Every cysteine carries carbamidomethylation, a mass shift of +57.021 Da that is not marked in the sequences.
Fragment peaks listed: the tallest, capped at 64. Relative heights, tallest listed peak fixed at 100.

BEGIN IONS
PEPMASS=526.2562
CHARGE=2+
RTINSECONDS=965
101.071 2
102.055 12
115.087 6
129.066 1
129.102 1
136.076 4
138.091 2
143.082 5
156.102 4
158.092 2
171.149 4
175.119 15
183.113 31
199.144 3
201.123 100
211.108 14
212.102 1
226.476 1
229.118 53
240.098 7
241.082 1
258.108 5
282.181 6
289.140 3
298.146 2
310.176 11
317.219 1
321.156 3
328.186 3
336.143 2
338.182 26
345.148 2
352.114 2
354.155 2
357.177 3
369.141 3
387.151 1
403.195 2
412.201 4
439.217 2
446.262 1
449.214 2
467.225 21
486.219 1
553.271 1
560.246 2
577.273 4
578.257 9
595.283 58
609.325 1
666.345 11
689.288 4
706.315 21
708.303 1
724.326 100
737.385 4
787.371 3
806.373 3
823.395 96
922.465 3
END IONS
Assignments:
mz,ion
175.119,y1 +R
338.182,y2 +Y
467.225,y3 +E
595.283,y4 +Q
298.146,y4^2
724.326,y5 +E
823.395,y6 +V
412.201,y6^2
922.465,y7 +V
229.118,b2 +EV
328.186,b3 +V
158.092,y1-NH3
321.156,y2-NH3
449.214,y3-H2O
577.273,y4-H2O
578.257,y4-NH3
289.140,y4-H2O^2
706.315,y5-H2O
354.155,y5-NH3^2
806.373,y6-NH3
403.195,y6-H2O^2
211.108,b2-H2O
310.176,b3-H2O
439.217,b4-H2O
102.055,a1
201.123,a2
171.149,int(VV-CO)
199.144,int(VV)
240.098,int(EQ-H2O)
258.108,int(EQ)
357.177,int(VEQ)
369.141,int(EQE-H2O)
387.151,int(EQE)
486.219,int(VEQE)
101.071,Q immonium
136.076,Y immonium
Sequence: EVVEQEYR
Assignment confidence: 99%
Mods: none | Chemical formula: C45H70N12O17 | Precursor error: -0.3 ppm | Bond coverage: 7 of 7 | Neutral mass: 1050.498 Da

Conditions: Proteins were cut into peptides with trypsin. Fragmentation by HCD; spectra measured on Orbitrap Exploris 480.